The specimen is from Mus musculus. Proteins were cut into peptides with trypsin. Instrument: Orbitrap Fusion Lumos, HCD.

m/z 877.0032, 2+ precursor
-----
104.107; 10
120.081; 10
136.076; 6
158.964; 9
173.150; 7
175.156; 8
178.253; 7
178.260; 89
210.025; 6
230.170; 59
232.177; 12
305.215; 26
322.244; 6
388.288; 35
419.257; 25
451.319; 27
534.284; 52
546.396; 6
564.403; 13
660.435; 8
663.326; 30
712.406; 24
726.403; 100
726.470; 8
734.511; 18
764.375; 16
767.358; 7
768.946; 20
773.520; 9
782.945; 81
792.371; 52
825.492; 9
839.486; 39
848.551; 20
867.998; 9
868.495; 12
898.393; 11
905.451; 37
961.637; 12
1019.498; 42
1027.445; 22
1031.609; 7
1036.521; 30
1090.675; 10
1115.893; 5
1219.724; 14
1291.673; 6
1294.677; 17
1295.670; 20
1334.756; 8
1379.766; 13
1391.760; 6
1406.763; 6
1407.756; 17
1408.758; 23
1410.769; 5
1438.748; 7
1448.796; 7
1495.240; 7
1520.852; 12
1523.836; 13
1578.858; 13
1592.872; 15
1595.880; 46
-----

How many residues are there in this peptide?
10 residues.

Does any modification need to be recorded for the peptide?
Modified: yes (a TMTpro tag on the N-terminus and a TMTpro tag on K7).

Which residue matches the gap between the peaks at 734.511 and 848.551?
The separation is 114.040, consistent with asparagine (N) at residue mass 114.043.

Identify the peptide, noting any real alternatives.
[TMTpro]-NDEELNK[TMTpro]LLG (prob. 0.99)

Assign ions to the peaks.
| m/z | ion |
|---|---|
| 726.403 | b(7)(2+) |
| 782.945 | b(8)(2+) |
| 534.284 | b(2) |
| 792.371 | b(4) |
| 1019.498 | b(6) |
| 839.486 | b(9)(2+) |
| 905.451 | b(5) |
| 663.326 | b(3) |
| 305.215 | tag ion |
| 419.257 | b(1) |
| 848.551 | y(5) |
| 734.511 | y(4) |
| 764.375 | a(4) |
| 1219.724 | y(8) |
| 961.637 | y(6) |
| 868.495 | prec-17(2+) |
| 1090.675 | y(7) |
| 867.998 | prec-18(2+) |
| 773.520 | internal LNK[TMTpro]L |
| 660.435 | internal LNK[TMTpro] |
| 1334.756 | y(9) |
| 546.396 | internal K[TMTpro]L |

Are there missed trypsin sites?
No cut occurred after K7, so the count is 1.